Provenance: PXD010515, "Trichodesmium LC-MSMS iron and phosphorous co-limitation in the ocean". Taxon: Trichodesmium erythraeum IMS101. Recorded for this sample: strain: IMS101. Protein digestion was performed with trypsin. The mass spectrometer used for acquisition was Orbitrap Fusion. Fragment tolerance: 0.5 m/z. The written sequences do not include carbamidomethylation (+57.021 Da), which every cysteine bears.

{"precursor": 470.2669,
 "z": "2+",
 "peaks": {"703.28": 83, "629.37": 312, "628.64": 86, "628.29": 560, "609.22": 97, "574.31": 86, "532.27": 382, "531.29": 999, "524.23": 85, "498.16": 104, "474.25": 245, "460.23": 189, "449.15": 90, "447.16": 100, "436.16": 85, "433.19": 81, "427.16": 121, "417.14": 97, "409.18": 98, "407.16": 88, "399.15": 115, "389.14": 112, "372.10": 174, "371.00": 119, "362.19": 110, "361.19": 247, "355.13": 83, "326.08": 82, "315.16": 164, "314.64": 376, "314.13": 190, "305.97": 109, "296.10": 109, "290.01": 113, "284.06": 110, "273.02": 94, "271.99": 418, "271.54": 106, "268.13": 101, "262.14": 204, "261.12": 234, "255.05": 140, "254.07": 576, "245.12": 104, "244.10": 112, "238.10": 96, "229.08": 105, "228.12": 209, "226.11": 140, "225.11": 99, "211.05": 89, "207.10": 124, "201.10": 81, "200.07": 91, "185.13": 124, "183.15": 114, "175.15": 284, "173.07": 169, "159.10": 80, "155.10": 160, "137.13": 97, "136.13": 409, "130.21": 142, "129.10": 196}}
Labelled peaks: 175.15 y1+ +R; 262.14 y2+ +S; 361.19 y3+ +V; 474.25 y4+ +L; 531.29 y5+ +G; 628.29 y6+ +P; 314.64 y6++; 409.18 b4+; 244.10 y2-H2O+; 449.15 b5-NH3+; 284.06 a3+; 532.27 y5+ iso1
Best candidate: (pyro)-QSLPGLVSR
P(correct): 99%
Mods: cyclisation to pyroglutamate on the N-terminus; Calculated monoisotopic mass: 938.5185 Da; Precursor mass error: +0.8 ppm; Share of listed intensity explained: 33%; Bond coverage: 6 of 8; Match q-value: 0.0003; Taxon: Trichodesmium erythraeum